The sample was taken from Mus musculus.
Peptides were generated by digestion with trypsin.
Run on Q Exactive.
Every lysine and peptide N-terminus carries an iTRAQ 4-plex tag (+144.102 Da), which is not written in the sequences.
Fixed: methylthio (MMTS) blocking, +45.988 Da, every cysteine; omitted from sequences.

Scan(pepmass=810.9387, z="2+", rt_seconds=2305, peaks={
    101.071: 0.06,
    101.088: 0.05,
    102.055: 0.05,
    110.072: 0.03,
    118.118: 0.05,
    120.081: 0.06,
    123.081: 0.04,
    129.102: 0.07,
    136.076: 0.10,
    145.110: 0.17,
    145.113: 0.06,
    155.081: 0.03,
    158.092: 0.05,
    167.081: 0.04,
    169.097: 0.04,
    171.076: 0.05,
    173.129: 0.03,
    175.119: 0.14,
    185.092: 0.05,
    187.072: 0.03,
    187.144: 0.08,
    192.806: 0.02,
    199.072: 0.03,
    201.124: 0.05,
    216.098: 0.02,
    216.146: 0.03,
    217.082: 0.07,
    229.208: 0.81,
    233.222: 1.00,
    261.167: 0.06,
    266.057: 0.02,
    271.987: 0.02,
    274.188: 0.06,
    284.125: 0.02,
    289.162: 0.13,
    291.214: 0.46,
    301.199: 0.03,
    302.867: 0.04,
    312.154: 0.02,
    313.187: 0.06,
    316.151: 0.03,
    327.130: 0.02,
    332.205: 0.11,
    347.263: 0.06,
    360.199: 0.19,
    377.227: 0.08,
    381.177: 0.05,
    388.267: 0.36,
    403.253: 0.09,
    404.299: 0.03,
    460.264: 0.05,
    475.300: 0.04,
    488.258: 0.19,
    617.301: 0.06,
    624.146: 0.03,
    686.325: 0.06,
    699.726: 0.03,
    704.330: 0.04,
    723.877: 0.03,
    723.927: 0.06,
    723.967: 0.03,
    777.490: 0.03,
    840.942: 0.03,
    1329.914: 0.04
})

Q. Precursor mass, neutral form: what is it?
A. The value is 1619.863 Da, the product of (m/z − 1.00728) and 2.

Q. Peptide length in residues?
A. Length: 13 residues.

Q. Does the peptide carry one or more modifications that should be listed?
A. Modifications to report: none.

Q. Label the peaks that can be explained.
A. 291.214 = y1, 388.267 = y2, 475.300 = y3, 289.162 = b2, 360.199 = b3, 488.258 = b4, 617.301 = b5, 704.330 = b6, 274.188 = y1-17, 686.325 = b6-18, 261.167 = a2, 332.205 = a3, 460.264 = a4, 316.151 = internal-SLD, 101.071 = imm Q, 102.055 = imm E, 145.110 = cleaved tag

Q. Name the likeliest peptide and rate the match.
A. GSAQESLDTISPK [almost certain, 99%]